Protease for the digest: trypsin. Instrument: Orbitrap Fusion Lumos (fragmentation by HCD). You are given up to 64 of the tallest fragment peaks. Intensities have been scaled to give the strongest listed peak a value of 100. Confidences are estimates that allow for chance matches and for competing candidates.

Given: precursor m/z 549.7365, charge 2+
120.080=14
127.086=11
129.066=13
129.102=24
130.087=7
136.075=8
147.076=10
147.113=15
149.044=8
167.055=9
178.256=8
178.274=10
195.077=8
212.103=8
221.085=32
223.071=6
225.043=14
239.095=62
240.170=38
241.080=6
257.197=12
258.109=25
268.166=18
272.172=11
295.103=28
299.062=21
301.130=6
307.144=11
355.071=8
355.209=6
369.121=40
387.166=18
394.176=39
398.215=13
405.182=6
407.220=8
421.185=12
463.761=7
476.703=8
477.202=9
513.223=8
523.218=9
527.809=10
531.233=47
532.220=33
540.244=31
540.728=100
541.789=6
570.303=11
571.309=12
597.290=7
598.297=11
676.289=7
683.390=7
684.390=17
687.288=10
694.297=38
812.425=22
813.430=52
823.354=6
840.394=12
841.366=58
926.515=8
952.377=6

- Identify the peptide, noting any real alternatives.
  EQFYHSC[Carbamidomethyl]K (99%)

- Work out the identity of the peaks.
  147.11 y1, 307.14 y2, 394.18 y3, 531.23 y4, 694.30 y5, 841.37 y6, 421.19 y6++, 258.11 b2, 405.18 b3, 952.38 b7, 129.10 y1-H2O, 130.09 y1-NH3, 513.22 y4-H2O, 676.29 y5-H2O, 823.35 y6-H2O, 476.70 y7-NH3++, 241.08 b2-NH3, 387.17 b3-H2O, 687.29 b5-H2O, 540.73 p-H2O++, 120.08 imm F, 136.08 imm Y, 477.20 y7-NH3++ isotope

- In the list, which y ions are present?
  y1, y2, y3, y4, y5 and y6.

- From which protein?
  CDK5 regulatory subunit-associated protein 3 (Cdk5rap3, Q99LM2), residues 159 to 166.

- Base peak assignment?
  The signal at m/z 540.728 is annotated p-H2O++: the whole peptide after loss of water.

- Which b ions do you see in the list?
  b2, b3 and b7.